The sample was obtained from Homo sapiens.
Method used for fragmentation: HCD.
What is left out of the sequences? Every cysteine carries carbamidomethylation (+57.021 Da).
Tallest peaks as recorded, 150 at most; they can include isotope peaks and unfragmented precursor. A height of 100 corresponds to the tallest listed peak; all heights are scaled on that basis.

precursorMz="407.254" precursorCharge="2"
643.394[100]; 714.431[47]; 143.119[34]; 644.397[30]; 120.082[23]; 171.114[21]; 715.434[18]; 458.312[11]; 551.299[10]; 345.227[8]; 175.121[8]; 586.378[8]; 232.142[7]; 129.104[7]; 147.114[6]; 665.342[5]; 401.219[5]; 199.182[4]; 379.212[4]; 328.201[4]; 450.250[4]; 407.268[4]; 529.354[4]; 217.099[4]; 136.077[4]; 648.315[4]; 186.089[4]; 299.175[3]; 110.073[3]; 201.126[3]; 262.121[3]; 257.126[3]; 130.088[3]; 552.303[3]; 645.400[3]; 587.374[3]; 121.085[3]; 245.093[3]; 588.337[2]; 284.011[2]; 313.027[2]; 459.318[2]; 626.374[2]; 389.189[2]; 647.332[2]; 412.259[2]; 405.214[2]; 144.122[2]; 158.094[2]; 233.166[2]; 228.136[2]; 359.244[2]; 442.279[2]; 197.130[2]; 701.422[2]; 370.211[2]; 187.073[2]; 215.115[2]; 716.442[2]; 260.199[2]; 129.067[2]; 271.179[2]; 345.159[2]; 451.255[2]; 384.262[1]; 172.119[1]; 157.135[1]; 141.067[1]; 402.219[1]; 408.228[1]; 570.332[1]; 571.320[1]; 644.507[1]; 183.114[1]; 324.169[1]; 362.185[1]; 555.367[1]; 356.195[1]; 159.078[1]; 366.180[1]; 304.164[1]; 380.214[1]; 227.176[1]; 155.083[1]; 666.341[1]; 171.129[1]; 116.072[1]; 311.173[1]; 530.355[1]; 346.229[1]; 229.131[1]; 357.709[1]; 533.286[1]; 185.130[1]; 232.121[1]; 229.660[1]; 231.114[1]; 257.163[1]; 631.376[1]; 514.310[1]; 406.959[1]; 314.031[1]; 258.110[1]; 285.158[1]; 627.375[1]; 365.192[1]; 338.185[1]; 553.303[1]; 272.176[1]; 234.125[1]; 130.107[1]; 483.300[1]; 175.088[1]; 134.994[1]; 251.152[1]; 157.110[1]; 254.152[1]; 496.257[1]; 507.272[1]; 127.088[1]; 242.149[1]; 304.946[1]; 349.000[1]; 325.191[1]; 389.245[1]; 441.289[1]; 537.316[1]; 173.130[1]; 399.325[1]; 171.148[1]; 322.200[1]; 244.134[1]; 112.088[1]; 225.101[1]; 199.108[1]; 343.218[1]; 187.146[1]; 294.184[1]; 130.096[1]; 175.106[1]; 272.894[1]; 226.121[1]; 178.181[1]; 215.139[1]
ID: VAGGALLGR
Confidence in the match: near certain, 99%
Calculated monoisotopic mass: 812.4868 Da | Share of listed intensity explained: 66% | Source protein: Keratin, type II cytoskeletal 79 (KRT79, Q5XKE5) | Protein positions: 75-83 | Organism: Homo sapiens | Observed mass: 812.493 Da
Peaks accounted for: 112.088 = R-NH3 immonium, 129.067 = internal AG, 143.119 = a2, 144.122 = a2 M+1, 157.110 = y1-H2O, 157.135 = internal AL-CO, 158.094 = y1-NH3, 171.114 = b2, 172.119 = b2 M+1, 175.121 = y1, 185.130 = internal AL, 186.089 = internal AGG, 199.182 = internal LL-CO, 215.115 = y2-NH3, 227.176 = internal LL, 228.136 = b3, 229.660 = y4++, 232.142 = y2, 257.126 = internal AGGA, 257.163 = a4, 285.158 = b4, 299.175 = internal GGAL, 322.200 = y7++, 328.201 = y3-NH3, 338.185 = b5-H2O, 345.227 = y3, 346.229 = y3 M+1, 356.195 = b5, 441.289 = y4-NH3, 458.312 = y4, 459.318 = y4 M+1, 529.354 = y5, 530.355 = y5 M+1, 586.378 = y6, 626.374 = y7-NH3, 627.375 = y7-NH3 M+1, 643.394 = y7, 644.397 = y7 M+1, 645.400 = y7 M+2, 714.431 = y8, 715.434 = y8 M+1, 716.442 = y8 M+2